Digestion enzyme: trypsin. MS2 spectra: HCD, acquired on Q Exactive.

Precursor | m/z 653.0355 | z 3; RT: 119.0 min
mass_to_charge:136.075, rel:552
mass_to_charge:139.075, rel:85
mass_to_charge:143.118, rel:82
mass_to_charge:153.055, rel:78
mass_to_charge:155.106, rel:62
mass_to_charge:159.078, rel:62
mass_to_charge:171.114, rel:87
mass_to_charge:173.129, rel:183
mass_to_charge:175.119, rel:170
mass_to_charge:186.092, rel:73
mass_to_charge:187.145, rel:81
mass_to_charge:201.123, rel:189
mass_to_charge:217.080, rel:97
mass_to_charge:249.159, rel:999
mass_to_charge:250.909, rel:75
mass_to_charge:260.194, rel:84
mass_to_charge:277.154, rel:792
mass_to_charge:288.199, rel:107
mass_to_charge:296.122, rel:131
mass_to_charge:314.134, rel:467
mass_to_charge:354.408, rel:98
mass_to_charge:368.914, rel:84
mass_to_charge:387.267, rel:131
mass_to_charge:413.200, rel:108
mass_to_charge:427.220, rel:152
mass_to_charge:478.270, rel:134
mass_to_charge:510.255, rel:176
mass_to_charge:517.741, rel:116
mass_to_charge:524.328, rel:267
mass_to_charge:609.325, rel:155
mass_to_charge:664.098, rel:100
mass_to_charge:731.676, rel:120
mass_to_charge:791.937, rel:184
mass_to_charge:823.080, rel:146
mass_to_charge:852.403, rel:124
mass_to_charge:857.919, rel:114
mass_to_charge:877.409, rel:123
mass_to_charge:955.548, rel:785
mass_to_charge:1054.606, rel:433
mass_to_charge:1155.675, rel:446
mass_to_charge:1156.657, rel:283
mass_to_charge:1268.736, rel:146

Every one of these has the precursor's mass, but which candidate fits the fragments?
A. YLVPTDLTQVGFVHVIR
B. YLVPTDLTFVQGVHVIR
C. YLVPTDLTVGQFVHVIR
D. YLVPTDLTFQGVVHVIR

C. Tally of matched b and y ions: 8 for A, 8 for B, 10 for C and 8 for D.

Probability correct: 99%
Peak assignments: a_2 = 249.16; b_2 = 277.15; y_8 = 955.55; imm(Y) = 136.08; internal PTD = 314.13; y_10 = 1155.68; y_9 = 1054.61; y_4 = 524.33; internal TV = 201.12; internal TV-CO = 173.13; y_1 = 175.12; y_11 = 1268.74; y_8^2 = 478.27; y_3 = 387.27; internal PTD-H2O = 296.12; internal VPTD = 413.20; y_2 = 288.20; internal TD = 217.08